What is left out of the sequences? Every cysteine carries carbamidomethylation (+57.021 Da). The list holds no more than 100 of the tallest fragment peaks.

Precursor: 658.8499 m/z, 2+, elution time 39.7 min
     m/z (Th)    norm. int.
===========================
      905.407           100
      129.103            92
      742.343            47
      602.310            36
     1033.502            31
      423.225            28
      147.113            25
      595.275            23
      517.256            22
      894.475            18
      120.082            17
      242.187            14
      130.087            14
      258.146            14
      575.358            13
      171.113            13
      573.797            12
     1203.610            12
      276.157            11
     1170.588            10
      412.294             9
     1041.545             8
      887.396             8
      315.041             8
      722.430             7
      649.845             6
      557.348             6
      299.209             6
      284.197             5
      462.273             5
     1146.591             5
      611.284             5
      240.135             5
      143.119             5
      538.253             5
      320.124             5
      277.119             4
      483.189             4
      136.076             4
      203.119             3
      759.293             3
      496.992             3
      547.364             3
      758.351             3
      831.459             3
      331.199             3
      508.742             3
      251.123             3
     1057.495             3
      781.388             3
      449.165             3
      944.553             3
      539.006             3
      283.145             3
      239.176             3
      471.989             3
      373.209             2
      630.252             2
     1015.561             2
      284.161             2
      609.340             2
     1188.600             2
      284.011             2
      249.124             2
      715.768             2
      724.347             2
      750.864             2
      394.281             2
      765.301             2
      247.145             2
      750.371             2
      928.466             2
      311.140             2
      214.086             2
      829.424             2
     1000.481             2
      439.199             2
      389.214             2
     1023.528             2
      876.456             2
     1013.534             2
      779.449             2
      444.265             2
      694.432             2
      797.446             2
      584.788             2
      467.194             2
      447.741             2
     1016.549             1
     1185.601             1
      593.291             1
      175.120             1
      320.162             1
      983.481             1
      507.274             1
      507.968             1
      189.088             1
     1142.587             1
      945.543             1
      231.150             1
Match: IGLKYFGDFEK
Confidence: 0.99
Calculated mass: 1315.6812 Da
From protein: DNA polymerase beta (POLB, P06746)
Position in protein: 138-148
Species: Homo sapiens
Observed mass: 1315.685 Da
Order taken from the database: none
Identified fragments:
y1 147.113
y2 276.157
y3 423.225
y4 538.253
y5 595.275
y6 742.343
y7 905.407
y8 1033.502
y8++ 517.256
y9 1146.591
y9++ 573.797
y10 1203.610
y10++ 602.310
b2 171.113
b3 284.197
b4 412.294
b5 575.358
b6 722.430
b7 779.449
b8 894.475
b8++ 447.741
b9 1041.545
b10 1170.588
y1-H2O 129.103
y1-NH3 130.087
y2-H2O 258.146
y7-H2O 887.396
y8-NH3++ 508.742
y10-H2O 1185.601
b4-H2O 394.281
b5-H2O 557.348
b9-H2O 1023.528
a2 143.119
a5 547.364
a6 694.432
a10 1142.587
parent-H2O++ 649.845
int(LK) 242.187
int(FE-CO) 249.124
int(FE) 277.119
int(YF-CO) 283.145
int(GLK) 299.209
int(YF) 311.140
int(FGD) 320.124
int(GDFE) 449.165
int(GLKY) 462.273
int(FGDF) 467.194
int(YFGD) 483.189
F immonium 120.082
Y immonium 136.076

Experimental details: Species of origin: Homo sapiens. The digestion used trypsin. The method of fragmentation was HCD.